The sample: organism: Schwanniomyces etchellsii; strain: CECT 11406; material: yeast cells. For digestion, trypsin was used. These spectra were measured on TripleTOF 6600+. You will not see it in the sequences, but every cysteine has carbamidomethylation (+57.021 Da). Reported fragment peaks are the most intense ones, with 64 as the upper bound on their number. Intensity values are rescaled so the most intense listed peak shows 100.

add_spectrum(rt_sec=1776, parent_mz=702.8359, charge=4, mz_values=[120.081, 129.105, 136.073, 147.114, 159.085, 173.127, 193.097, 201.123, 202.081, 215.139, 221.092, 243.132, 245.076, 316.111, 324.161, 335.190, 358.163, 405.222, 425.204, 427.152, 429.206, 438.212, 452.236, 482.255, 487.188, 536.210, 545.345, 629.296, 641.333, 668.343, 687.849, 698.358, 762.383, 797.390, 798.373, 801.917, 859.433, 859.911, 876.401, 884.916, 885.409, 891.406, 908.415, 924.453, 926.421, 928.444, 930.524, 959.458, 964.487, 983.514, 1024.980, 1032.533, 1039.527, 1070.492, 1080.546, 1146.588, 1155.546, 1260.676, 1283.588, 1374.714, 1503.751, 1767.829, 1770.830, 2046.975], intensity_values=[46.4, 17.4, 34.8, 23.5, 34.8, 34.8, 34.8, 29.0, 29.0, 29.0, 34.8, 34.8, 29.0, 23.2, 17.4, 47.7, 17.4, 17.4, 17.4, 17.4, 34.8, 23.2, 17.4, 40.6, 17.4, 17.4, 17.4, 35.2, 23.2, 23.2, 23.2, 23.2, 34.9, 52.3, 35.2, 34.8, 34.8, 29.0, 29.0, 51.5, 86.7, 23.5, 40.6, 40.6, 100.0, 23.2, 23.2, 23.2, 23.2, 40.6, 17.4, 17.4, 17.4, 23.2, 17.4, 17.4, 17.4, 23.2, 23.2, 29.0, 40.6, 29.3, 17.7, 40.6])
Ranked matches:
1) GYIADEIEAEDVEDIYTEAHEKIR [highly likely]
Calculated monoisotopic mass: 2807.3137 Da
Error: +0.3 ppm
Share of listed intensity explained: 24%
Backbone bonds with an ion: 11 of 23
Precursor neutral mass: 2807.314 Da
Stretches of unproven order: G1-Y2, I3-E6, A9-E10, D14-I15, T17-H20, E21-R24
Annotation: 136.07 Imm-Y | 193.10 a2 | 221.09 b2 | 358.16 int(DEI) | 545.35 y4 | 687.85 y11^2 | 801.92 y13^2 | 859.43 y14^2 | 891.41 b8 | 959.46 y16^2 | 983.51 y8 | 1080.55 y18^2 | 1146.59 y9 | 1374.71 y11 | 1503.75 y12 | 2046.98 y17
Probably co-isolated: NSVHIEGFPKDATQEDLEEWFSTK [z=4] - 147.11 y1 | 438.21 b4 | 668.34 y5 | 797.39 y6 | 1283.59 y10